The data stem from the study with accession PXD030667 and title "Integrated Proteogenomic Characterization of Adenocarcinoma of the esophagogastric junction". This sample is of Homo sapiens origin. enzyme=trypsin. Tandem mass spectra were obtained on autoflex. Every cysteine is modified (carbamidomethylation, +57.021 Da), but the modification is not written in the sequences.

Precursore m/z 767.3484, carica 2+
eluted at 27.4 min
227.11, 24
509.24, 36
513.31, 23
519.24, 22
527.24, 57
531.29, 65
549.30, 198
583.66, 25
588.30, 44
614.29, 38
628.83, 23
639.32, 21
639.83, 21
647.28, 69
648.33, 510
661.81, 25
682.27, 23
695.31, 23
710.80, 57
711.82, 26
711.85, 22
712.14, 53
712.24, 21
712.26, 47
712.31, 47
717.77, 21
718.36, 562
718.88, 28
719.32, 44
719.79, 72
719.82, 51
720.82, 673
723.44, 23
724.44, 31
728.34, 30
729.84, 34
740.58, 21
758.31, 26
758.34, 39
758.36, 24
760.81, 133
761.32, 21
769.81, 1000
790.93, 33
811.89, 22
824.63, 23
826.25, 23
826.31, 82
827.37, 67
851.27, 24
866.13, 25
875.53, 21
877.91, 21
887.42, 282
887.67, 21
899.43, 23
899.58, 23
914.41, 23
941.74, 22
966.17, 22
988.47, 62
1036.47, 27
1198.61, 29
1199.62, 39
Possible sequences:
- GT[Phospho]PPLTPSDSPQTR | 90%
PTMs: phosphorylation on T2 | Formula: C61H101N18O26P | Calculated monoisotopic mass: 1532.6872 Da | Precursor mass error: -3.2 ppm | Matched intensity: 35% | Bonds covered: 5 of 13 | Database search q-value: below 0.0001 | Protein's organism: Homo sapiens | Neutral mass: 1532.682 Da
Fragment ions: 549.30 b(6)-H3PO4 | 588.30 y(5) | 639.32 y(12)-H2O²⁺ | 647.28 b(6) | 648.33 y(12)²⁺ | 718.36 p-H3PO4²⁺ | 729.84 y(13)-H2O²⁺ | 758.34 p-H2O²⁺ | 887.42 y(8) | 988.47 y(9) | 1198.61 y(11)